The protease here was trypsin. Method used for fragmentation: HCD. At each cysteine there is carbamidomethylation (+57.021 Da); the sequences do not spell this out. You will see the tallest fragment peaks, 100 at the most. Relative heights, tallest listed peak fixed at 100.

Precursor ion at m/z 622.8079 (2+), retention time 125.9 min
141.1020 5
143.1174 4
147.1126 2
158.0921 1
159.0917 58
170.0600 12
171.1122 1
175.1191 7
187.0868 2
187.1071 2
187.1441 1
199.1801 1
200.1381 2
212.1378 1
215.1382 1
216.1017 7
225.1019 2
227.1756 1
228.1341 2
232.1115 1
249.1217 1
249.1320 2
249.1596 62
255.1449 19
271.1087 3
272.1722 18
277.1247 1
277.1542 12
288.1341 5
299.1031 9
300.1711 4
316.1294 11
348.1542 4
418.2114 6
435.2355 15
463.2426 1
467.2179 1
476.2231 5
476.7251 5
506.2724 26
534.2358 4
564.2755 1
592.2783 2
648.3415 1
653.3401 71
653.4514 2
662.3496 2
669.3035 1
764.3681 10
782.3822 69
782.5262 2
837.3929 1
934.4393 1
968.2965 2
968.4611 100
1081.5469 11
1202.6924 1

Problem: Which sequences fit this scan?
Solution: {"YLWEFAYPR": "very strong, 99%"}

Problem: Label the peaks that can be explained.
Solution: y7 = 968.4611 | y5 = 653.3401 | y6 = 782.3822 | a2 = 249.1596 | imm W = 159.0917 | y4 = 506.2724 | y2-NH3 = 255.1449 | y2 = 272.1722 | y3 = 435.2355 | b2 = 277.1542 | WE internal = 316.1294 | y8 = 1081.5469 | y6-H2O = 764.3681 | y1 = 175.1191 | y3-NH3 = 418.2114 | y7-NH3^2 iso1 = 476.7251 | WE-CO internal = 288.1341 | y7-NH3^2 = 476.2231 | LW internal = 300.1711 | WEFA internal = 534.2358 | EFA internal = 348.1542 | b4 = 592.2783 | y1-NH3 = 158.0921

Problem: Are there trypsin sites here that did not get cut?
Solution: There are none.

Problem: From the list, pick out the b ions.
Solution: b2 and b4.

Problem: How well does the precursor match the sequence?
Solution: From the calculated m/z, 622.8086, an error of -1.1 ppm follows.

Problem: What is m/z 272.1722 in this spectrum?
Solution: m/z 272.1722 is due to y2, that is, the last 2 residues (PR), charge 1+.